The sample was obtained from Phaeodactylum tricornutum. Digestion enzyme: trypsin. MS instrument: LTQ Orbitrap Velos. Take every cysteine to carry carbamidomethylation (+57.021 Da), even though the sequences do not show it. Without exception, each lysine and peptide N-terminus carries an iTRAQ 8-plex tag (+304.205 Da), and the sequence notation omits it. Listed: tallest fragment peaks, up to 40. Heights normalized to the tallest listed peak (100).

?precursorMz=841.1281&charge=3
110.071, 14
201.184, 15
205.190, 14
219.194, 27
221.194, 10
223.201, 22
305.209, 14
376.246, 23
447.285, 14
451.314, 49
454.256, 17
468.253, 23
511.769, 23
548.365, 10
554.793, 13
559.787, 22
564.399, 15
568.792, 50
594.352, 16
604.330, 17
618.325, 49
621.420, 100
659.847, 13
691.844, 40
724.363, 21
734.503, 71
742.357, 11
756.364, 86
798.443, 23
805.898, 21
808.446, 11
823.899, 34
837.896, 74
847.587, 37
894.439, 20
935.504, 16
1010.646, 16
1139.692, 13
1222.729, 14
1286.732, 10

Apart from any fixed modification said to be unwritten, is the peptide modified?
Yes, the peptide carries oxidation on M10.

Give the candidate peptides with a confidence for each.
AAFFGHSNVM(ox)EYLIGLK [confident]

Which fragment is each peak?
110.07 -> imm H, 305.21 -> cleaved tag, 376.25 -> b1, 447.29 -> b2, 451.31 -> y1, 468.25 -> b6^2, 511.77 -> b7^2, 559.79 -> b8-18^2, 564.40 -> y2, 568.79 -> b8^2, 594.35 -> b3, 618.33 -> b9^2, 621.42 -> y3, 691.84 -> b10^2, 734.50 -> y4, 756.36 -> b11^2, 798.44 -> b5, 837.90 -> b12^2, 847.59 -> y5, 894.44 -> b13^2, 935.50 -> b6, 1010.65 -> y6, 1139.69 -> y7, 1222.73 -> y8-64, 1286.73 -> y8

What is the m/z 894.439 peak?
m/z: 894.439 | Ion: b13^2 | Description: the first 13 residues (AAFFGHSNVMEYL), charge 2+

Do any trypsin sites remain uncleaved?
The peptide contains none.

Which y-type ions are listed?
y1, y2, y3, y4, y5, y6, y7 and y8.